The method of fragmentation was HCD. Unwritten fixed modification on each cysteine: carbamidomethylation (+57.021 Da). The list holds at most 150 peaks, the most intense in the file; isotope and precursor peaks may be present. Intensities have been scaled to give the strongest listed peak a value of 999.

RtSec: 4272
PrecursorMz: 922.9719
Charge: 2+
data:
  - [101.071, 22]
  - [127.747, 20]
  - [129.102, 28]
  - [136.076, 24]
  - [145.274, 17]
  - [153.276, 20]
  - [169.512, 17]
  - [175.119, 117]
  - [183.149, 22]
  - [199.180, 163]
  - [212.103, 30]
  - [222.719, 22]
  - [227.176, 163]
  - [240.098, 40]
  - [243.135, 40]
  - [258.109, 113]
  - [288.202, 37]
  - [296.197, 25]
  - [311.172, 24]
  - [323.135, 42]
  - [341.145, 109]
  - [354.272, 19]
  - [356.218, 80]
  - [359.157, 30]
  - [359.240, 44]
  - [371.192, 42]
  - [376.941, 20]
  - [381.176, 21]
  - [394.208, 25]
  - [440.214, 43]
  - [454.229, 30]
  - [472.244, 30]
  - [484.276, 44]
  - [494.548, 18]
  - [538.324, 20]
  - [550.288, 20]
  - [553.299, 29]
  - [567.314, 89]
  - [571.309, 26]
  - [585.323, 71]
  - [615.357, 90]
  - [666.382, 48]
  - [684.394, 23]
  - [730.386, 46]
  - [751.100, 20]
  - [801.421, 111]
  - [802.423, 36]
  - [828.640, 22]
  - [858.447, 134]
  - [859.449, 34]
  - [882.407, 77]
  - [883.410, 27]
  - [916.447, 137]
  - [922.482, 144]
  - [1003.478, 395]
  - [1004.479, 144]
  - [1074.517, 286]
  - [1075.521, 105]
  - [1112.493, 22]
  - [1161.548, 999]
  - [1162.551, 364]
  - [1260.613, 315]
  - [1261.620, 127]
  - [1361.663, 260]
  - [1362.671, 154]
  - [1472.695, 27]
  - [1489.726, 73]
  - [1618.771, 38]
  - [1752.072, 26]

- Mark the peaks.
  y(1) = 175.12, y(2) = 288.20, y(3) = 359.24, y(5) = 615.36, y(6) = 730.39, y(7) = 801.42, y(8) = 916.45, y(9) = 1003.48, y(10) = 1074.52, y(11) = 1161.55, y(12) = 1260.61, y(13) = 1361.66, y(14) = 1489.73, y(15) = 1618.77, b(2) = 227.18, b(3) = 356.22, b(4) = 484.28, b(5) = 585.32, b(6) = 684.39, y(14)-17 = 1472.70, b(5)-18 = 567.31, b(6)-18 = 666.38, a(2) = 199.18, int EQ-18 = 240.10, int LE = 243.14, int EQ = 258.11, int EQT-18 = 341.15, int EQT = 359.16, int LEQ = 371.19, immonium Q = 101.07, y(7) isotope = 802.42, y(9) isotope = 1004.48, y(10) isotope = 1075.52, y(11) isotope = 1162.55, y(12) isotope = 1261.62, y(13) isotope = 1362.67

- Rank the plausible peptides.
    LLEQTVSASDADQQALR - 0.99

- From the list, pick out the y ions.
  y1, y2, y3, y5, y6, y7, y8, y9, y10, y11, y12, y13, y14 and y15.

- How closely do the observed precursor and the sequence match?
  theoretical_mz=922.9711; error=+0.9 ppm.

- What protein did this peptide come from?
  Inter-alpha-trypsin inhibitor heavy chain H4 (ITIH4, Q14624), residues 556 to 572.

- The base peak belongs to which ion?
  The ion observed at m/z 1161.548 is y(11). It represents the last 11 residues (SASDADQQALR), charge 1+.